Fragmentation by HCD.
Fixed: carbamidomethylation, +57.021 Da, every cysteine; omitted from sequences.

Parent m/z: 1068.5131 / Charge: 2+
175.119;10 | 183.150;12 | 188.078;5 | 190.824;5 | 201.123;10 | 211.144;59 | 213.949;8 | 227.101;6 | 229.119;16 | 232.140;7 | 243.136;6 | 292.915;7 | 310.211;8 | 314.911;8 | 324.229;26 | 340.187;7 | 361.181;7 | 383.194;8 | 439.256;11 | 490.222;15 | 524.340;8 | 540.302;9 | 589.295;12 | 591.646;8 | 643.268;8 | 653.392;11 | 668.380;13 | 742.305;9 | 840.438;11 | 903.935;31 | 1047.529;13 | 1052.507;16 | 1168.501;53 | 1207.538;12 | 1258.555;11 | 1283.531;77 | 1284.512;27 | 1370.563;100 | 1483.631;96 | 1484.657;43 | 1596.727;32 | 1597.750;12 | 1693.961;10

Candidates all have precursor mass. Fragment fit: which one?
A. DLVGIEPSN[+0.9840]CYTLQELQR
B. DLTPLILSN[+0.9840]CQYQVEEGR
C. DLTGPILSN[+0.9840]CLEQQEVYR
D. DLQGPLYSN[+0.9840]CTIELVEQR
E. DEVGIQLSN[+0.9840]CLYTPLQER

Which one? B, DLTPLILSN[+0.9840]CQYQVEEGR. b and y ions that find a matching peak: 2 for A, 14 for B, 3 for C, 2 for D and 1 for E.

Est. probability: 98%
Fragment assignments:
175.119	y1
183.150	PL-28 internal
201.123	a2
211.144	PL internal
229.119	b2
232.140	y2
324.229	PLI internal
361.181	y3
490.222	y4
524.340	PLILS internal
540.302	b5
589.295	y5
653.392	b6
903.935	y15(2+)
1168.501	y9
1283.531	y10
1370.563	y11
1483.631	y12
1596.727	y13